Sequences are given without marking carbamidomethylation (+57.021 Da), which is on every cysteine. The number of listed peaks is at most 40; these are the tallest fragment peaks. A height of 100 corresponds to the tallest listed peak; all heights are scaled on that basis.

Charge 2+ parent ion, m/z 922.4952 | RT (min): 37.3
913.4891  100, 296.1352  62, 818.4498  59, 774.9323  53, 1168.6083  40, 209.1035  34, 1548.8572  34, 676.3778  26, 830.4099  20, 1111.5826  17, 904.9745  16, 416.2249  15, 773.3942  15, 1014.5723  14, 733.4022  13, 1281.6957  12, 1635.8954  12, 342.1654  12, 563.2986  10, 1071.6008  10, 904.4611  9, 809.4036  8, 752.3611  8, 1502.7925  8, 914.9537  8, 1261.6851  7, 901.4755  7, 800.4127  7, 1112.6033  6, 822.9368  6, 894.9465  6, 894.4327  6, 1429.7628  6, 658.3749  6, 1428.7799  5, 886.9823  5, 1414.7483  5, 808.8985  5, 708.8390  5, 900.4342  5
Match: AHSPGLLGPALGPPYPSGR
Estimated probability: 99%
Modified residues: none
Calculated mass: 1842.9741 Da
Mass error: +1.0 ppm
Matched intensity: 81%
Bond coverage: 10 of 18
Order not shown by the fragments: P4-L6, P9-A10, P13-Y15, P16-R19
Fragment assignments: 416.2249 y4; 773.3942 y7 +PPY; 830.4099 y8 +G; 1111.5826 y11 +PAL; 1168.6083 y12 +G; 1281.6957 y13 +L; 1548.8572 y16 +PGL; 774.9323 y16^2+; 1635.8954 y17 +S; 818.4498 y17^2+; 886.9823 y18^2+ +H; 209.1035 b2 +AH; 296.1352 b3 +S; 563.2986 b6 +PGL; 676.3778 b7 +L; 733.4022 b8 +G; 901.4755 b10 +PA; 1014.5723 b11 +L; 1071.6008 b12 +G; 1428.7799 b15 +PPY; 658.3749 b7-18; 913.4891 prec-18^2+

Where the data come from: Sample details: run type: standard. The fragmentation method was HCD. The peptides are synthetic standards.